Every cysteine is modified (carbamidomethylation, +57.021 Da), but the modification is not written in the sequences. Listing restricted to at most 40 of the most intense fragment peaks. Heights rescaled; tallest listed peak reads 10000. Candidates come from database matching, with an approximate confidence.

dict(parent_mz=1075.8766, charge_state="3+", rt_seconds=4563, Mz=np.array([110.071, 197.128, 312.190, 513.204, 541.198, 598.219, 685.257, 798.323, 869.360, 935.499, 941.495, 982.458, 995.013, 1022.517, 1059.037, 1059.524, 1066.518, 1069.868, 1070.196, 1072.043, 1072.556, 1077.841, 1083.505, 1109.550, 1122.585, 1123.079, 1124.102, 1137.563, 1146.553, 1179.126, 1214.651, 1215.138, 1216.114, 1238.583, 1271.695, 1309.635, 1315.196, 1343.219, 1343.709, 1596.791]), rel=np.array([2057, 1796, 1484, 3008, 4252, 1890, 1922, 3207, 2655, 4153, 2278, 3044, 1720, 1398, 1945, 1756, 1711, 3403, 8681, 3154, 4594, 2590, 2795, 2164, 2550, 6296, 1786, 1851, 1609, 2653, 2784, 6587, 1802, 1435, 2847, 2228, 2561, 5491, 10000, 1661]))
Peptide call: SSNDHGSLALTPRPQLELAESSPAASFLSSR
Reliability: 90%
Modifications: none
Chemical formula: C137H221N41O49
Theoretical neutral mass: 3224.6062 Da
Mass error: +0.6 ppm
Matched intensity: 71%
Bonds covered: 12 of 30
From protein: 2-(3-amino-3-carboxypropyl)histidine synthase subunit 2 (DPH2, Q9BQC3)
Labelled peaks:
110.071 → H immonium
312.190 → internal-LTP
513.204 → a5
541.198 → b5
598.219 → b6
685.257 → b7
798.323 → b8
869.360 → b9
935.499 → y9
982.458 → b10
1022.517 → y10
1059.037 → b20++
1069.868 → parent-H2O+++
1070.196 → parent-NH3+++
1072.043 → y20++
1083.505 → b11
1109.550 → y11
1122.585 → y21++
1123.079 → y21++ 13C
1137.563 → b22-NH3++
1179.126 → y22++
1214.651 → y23++
1238.583 → y12
1309.635 → y13
1343.219 → y26++
1343.709 → y26++ 13C

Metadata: This one is from Homo sapiens. Recorded for this sample: extract: whole proteome; method: triplex SILAC (light/medium/heavy), basic reversed-phase fractionation, Q Exactive; silac mix: light lenalidomide 1 uM, medium lenalidomide 10 uM, heavy DMSO; fraction: 16. The protease here was trypsin. Fragmentation mode: HCD.